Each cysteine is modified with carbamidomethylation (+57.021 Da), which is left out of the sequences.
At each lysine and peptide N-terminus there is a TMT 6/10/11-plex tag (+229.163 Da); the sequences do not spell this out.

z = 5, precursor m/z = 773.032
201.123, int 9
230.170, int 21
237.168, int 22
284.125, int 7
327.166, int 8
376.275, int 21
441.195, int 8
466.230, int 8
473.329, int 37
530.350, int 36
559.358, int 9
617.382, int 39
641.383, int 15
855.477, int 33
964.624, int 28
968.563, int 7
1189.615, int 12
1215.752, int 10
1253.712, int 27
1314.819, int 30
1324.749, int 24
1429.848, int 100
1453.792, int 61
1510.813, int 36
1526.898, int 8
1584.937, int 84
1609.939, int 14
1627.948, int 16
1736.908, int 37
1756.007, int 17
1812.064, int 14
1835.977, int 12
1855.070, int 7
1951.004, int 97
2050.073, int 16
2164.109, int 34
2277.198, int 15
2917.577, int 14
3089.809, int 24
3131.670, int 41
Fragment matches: [(376.275, "y1 +K"), (473.329, "y2 +P"), (237.168, "y2^2+"), (530.350, "y3 +G"), (617.382, "y4 +S"), (1584.937, "y11"), (1812.064, "y13 +NL"), (1253.712, "b7"), (1324.749, "b8 +A"), (1453.792, "b9 +E"), (1510.813, "b10 +G"), (1736.908, "b12 +PE"), (1835.977, "b13 +V"), (1951.004, "b14 +D"), (2050.073, "b15 +V"), (2164.109, "b16 +N"), (2277.198, "b17 +L"), (2917.577, "b21"), (3131.670, "b23 +VD"), (201.123, "int(IS)"), (284.125, "int(EGP)"), (441.195, "int(PEVD)"), (641.383, "int(PKAD)"), (855.477, "int(PKADVD)"), (230.170, "cleaved tag")]
ID: FSMPGFKAEGPEVDVNLPKADVDISGPK
Confidence: 99%
PTMs: only the fixed ones
Elemental formula: C164[13C]16H286N36[15N]4O50S
Calculated monoisotopic mass: 3860.1205 Da
Bond coverage: 16 of 27
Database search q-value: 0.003
Protein's organism: Homo sapiens
Precursor neutral mass: 3860.124 Da

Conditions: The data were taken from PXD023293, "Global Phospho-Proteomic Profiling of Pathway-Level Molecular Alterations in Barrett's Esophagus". The sample material stems from Homo sapiens. Sample details: material: esophageal biopsy; multiplexed: Barrett's esophagus, paired adjacent normal and non-Barrett's control biopsies. The proteins had been digested by trypsin. The mass spectrometer was Q Exactive HF-X. Fragments with a clear isotope pattern were recalculated as singly charged ions.